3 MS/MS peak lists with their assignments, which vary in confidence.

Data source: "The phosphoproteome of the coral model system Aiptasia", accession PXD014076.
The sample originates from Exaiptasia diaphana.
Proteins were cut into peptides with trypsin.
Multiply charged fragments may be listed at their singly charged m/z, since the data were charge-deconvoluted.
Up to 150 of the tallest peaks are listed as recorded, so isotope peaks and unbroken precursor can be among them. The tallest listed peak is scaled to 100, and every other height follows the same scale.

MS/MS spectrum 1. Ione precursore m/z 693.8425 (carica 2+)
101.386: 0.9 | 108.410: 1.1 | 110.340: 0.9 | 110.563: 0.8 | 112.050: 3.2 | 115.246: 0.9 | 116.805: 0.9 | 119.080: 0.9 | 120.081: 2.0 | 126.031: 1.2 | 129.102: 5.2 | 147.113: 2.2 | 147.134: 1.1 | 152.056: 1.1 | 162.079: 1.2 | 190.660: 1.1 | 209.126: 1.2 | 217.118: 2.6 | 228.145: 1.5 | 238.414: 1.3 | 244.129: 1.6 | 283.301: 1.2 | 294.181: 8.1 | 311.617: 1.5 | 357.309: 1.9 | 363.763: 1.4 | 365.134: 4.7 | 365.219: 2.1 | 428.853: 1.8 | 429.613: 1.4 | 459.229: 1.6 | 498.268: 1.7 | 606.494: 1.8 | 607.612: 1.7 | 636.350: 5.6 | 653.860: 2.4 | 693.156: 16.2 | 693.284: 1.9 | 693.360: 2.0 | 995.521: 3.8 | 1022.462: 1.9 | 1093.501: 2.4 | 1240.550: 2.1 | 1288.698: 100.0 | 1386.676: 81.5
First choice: RASDGAAS(ph)ILAFK
Probability: 55%
Competing matches: RAS(ph)DGAASILAFK (35%)
Same sequence; the site is what is uncertain.
Assigned peaks (first sequence): 120.08 Imm-F, 129.10 y1-18, 147.11 y1, 228.15 b2, 294.18 y2, 365.22 y3, 498.27 b11-98^2, 995.52 b11-98, 1022.46 b10, 1093.50 b11, 1386.68 precursor

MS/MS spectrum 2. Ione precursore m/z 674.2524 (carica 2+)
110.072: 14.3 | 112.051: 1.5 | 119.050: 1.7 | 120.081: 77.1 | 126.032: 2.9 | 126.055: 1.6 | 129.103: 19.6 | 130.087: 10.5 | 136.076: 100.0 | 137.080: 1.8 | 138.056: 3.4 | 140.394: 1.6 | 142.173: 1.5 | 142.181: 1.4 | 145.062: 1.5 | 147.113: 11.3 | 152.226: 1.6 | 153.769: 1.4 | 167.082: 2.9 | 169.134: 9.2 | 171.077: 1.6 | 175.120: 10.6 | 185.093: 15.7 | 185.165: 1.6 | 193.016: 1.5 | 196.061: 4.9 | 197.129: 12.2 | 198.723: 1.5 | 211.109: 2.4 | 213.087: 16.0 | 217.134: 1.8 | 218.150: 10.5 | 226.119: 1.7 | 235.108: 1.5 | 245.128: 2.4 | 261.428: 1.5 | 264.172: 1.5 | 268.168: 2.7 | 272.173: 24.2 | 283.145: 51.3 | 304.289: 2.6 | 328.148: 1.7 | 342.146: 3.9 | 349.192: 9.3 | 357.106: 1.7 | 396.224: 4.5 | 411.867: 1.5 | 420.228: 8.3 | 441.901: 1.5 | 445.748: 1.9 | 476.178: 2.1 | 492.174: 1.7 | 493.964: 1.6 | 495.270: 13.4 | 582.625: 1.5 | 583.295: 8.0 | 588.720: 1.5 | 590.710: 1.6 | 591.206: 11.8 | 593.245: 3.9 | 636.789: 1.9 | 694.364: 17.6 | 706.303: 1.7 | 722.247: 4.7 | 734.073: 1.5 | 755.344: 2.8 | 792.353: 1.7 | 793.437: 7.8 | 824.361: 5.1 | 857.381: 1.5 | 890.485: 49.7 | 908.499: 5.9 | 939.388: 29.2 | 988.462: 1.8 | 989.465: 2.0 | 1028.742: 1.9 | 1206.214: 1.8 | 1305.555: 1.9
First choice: YFDS(ph)GDYAMAK
Probability: 99%
Competing matches: none
Calculated mass: 1346.4890 Da
Assigned peaks: 120.08 Imm-F, 129.10 y1-18, 130.09 y1-17, 136.08 Imm-Y, 137.08 Imm-Y iso1, 147.11 y1, 218.15 y2, 235.11 internal YA, 283.15 a2, 349.19 y3, 420.23 y4, 583.30 y5, 755.34 y7, 824.36 y8-98, 939.39 y9-98

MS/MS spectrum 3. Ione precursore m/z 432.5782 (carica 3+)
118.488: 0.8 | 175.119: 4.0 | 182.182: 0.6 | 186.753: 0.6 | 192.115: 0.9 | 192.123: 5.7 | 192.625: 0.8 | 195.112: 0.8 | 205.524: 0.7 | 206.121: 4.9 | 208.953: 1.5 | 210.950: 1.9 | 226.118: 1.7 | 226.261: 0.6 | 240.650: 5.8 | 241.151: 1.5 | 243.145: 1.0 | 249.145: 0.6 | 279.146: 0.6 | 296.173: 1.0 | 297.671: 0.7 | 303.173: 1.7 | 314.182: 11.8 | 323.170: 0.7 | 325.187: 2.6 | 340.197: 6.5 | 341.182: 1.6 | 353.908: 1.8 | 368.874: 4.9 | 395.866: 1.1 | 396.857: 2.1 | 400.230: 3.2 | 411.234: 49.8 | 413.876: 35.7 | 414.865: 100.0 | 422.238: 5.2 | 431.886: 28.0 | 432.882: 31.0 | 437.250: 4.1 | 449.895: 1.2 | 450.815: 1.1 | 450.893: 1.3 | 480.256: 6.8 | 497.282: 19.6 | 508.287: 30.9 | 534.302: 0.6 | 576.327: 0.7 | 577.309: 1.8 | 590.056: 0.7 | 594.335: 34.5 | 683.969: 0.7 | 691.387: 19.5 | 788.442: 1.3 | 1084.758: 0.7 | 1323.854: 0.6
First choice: NKAPPPPPPPQR
Probability: 99%
Competing matches: none
Calculated mass: 1294.7146 Da
Assigned peaks: 175.12 y1, 195.11 internal PP, 206.12 b4^2, 226.12 b2-17, 243.15 b2, 249.15 y4^2, 296.17 b3-18, 297.67 y5^2, 314.18 b3, 323.17 internal PPQ, 400.23 y3, 411.23 b4, 480.26 y4-17, 497.28 y4, 508.29 b5, 577.31 y5-17, 594.34 y5, 691.39 y6, 788.44 y7